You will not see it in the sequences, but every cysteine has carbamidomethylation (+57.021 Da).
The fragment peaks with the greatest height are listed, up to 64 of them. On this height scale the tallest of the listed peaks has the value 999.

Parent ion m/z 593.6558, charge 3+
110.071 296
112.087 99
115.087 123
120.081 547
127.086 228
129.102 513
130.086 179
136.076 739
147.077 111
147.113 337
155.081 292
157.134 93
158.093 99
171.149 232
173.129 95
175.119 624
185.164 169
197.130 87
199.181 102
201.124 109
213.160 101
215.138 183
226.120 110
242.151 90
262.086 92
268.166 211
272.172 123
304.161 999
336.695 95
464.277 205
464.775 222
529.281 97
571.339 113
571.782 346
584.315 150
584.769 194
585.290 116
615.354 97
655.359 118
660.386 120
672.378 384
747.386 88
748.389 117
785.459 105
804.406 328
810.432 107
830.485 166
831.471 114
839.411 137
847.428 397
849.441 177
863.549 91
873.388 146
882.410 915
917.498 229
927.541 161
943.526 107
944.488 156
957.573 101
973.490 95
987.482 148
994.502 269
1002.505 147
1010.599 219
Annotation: 112.087 imm(R-17); 120.081 imm(F); 136.076 imm(Y); 158.093 y1-17; 175.119 y1; 199.181 a2; 242.151 y4-18(2+); 272.172 y2; 336.695 y6(2+); 615.354 y5; 655.359 y6-17; 672.378 y6; 785.459 y7; 847.428 b7; 994.502 b8
ID: ILREYGDFLGNTKPR
How sure: 0.90
PTMs: none | Chemical formula: C80H127N23O23 | Calculated monoisotopic mass: 1777.9475 Da | Precursor mass error: -1.1 ppm | Matched intensity: 28% | Cleavages seen: 6 of 14 | From protein: Proton-coupled zinc antiporter SLC30A9, mitochondrial (Slc30a9, Q5IRJ6) | Precursor neutral mass: 1777.946 Da

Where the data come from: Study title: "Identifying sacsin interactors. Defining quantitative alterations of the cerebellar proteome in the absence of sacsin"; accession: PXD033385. Species listed for the study: Homo sapiens and Mus musculus. Proteolysis was carried out with trypsin. Precursors were fragmented using HCD.